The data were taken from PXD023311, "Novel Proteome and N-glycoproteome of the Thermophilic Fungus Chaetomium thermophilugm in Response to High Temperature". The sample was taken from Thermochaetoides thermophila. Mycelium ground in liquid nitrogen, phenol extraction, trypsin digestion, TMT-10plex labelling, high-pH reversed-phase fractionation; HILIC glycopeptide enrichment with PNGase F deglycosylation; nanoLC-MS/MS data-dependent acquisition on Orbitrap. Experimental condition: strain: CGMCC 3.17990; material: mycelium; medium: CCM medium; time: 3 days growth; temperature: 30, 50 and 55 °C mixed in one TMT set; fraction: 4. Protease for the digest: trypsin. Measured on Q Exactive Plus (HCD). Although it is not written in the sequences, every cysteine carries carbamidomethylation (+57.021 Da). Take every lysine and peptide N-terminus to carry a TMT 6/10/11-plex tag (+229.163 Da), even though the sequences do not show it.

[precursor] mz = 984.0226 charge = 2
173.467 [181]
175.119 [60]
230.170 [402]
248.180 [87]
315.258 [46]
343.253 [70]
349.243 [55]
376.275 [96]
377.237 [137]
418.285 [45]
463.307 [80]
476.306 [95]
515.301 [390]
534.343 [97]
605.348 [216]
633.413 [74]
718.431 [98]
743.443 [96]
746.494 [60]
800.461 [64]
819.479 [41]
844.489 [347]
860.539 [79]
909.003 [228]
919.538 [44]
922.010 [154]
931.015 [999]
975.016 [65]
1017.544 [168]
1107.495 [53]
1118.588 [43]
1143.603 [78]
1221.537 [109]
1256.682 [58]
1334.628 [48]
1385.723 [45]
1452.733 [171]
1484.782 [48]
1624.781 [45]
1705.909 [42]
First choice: IGN[Deamidated]TGGMMDNIVASK
ID confidence: very high
PTMs: deamidation on N3
Intensity explained: 35%
Cleavages seen: 8 of 14
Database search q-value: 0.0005
Source protein: ATP citrate synthase (CTHT_0015950, G0S246)
Protein positions: 181-195
Taxon: Chaetomium thermophilum
Residues whose order the peaks leave open: G2-N3, T4-D9
Peaks accounted for: 230.170 [whole tag], 315.258 [a1], 343.253 [b1], 376.275 [y1], 463.307 [y2], 515.301 [b3], 534.343 [y3], 633.413 [y4], 746.494 [y5], 860.539 [y6], 975.016 [p-H2O++], 1107.495 [b9], 1221.537 [b10], 1334.628 [b11], 1452.733 [y12], 1624.781 [y14]